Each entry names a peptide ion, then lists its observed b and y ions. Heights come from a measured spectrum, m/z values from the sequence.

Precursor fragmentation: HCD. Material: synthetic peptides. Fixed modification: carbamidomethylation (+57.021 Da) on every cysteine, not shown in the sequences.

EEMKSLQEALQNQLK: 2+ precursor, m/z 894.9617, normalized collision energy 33
147.113 20 y1
259.092 89 b2
260.197 28 y2
388.255 15 y3
390.133 17 b3
488.226 3 b8²⁺
502.298 53 y4
518.228 11 b4
523.745 5 b9²⁺
580.287 3 b10²⁺
605.260 27 b5
630.357 38 y5
644.316 2 b11²⁺
700.399 32 y12²⁺
701.338 9 b12²⁺
718.344 16 b6
743.441 38 y6
765.367 6 b13²⁺
765.919 40 y13²⁺
814.478 54 y7
830.440 5 y14²⁺
846.403 10 b7
943.521 58 y8
975.445 8 b8
1046.482 12 b9
1071.579 48 y9
1159.566 12 b10
1184.663 45 y10
1271.695 100 y11
1287.625 7 b11
1399.790 16 y12
1401.668 5 b12
1529.726 3 b13
1642.811 2 b14

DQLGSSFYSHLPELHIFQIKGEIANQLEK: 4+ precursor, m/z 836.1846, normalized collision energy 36
147.113 8 y1
244.093 100 b2
276.155 4 y2
357.177 6 b3
389.239 7 y3
517.298 2 y4
565.314 2 y10²⁺
631.341 7 y5
702.378 12 y6
759.420 4 y13²⁺
815.462 10 y7
815.962 3 y14²⁺
884.491 4 y15²⁺
1001.526 26 y9
1054.081 20 y18²⁺
1110.623 6 y19²⁺
1129.621 18 y10
1179.152 2 y20²⁺
1222.668 3 y21²⁺
1242.705 9 y11
1370.764 5 y12
1517.832 8 y13
1630.916 2 y14

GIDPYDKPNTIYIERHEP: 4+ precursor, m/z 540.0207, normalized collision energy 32
116.071 60 y1
171.113 62 b2
286.140 28 b3
383.193 38 b4
472.235 23 y7²⁺
592.297 39 y14³⁺
592.637 42 b15³⁺
624.648 100 y15³⁺
636.323 14 y10²⁺
662.990 23 y16³⁺
667.316 25 y5
684.849 60 y11²⁺
748.896 35 y12²⁺
780.400 38 y6
806.410 31 y13²⁺
887.942 42 y14²⁺
888.452 35 b15²⁺
943.463 58 y7

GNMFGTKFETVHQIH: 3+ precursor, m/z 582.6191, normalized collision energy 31
156.077 100 y1
172.072 67 b2
267.643 15 y4²⁺
269.161 20 y2
303.112 23 b3
317.177 3 y5²⁺
367.701 5 y6²⁺
397.219 11 y3
450.181 1 b4
505.756 5 y8²⁺
534.278 31 y4
569.804 12 y9²⁺
620.328 7 y10²⁺
633.347 6 y5
648.838 46 y11²⁺
675.319 2 b12²⁺
722.373 49 y12²⁺
734.394 11 y6
739.348 4 b13²⁺
787.893 17 y13²⁺
795.890 1 b14²⁺
863.437 9 y7
883.413 1 b8
1010.505 14 y8
1012.456 2 b9
1113.503 1 b10
1138.600 2 y9
1212.572 2 b11

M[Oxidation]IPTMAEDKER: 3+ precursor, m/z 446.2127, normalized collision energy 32
175.119 46 y1
216.632 6 y3²⁺
261.127 18 b2
274.145 19 y4²⁺
304.162 20 y2
338.667 3 y5²⁺
358.180 1 b3
374.185 17 y6²⁺
432.257 63 y3
439.705 32 y7²⁺
459.227 2 b4
490.229 46 y8²⁺
538.756 100 y9²⁺
547.283 48 y4
595.298 2 y10²⁺
676.326 45 y5
747.363 93 y6
878.404 98 y7
979.451 78 y8

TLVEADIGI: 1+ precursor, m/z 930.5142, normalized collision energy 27
215.139 35 b2
302.207 5 y3
314.207 34 b3
443.250 29 b4
488.271 4 y5
514.287 22 b5
617.314 5 y6
629.314 100 b6
742.398 19 b7
799.420 9 b8

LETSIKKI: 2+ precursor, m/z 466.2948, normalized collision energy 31
132.102 12 y1
243.134 82 b2
260.197 30 y2
294.708 2 y5²⁺
344.182 6 b3
345.231 20 y6²⁺
388.292 35 y3
400.747 23 b7²⁺
409.753 17 y7²⁺
431.214 8 b4
501.376 11 y4
544.298 2 b5
588.408 24 y5
689.456 100 y6
800.488 24 b7
818.498 58 y7

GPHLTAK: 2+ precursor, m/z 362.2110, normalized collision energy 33
147.113 100 y1
155.081 21 b2
218.150 35 y2
253.640 3 b5²⁺
285.174 36 y5²⁺
292.140 51 b3
319.198 48 y3
333.700 14 y6²⁺
405.224 22 b4
432.282 37 y4
506.272 13 b5
569.341 35 y5
577.309 5 b6

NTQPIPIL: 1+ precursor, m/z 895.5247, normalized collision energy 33
216.098 14 b2
245.186 5 y2
342.239 100 y3
344.156 37 b3
441.209 40 b4
552.376 18 y5
554.293 12 b5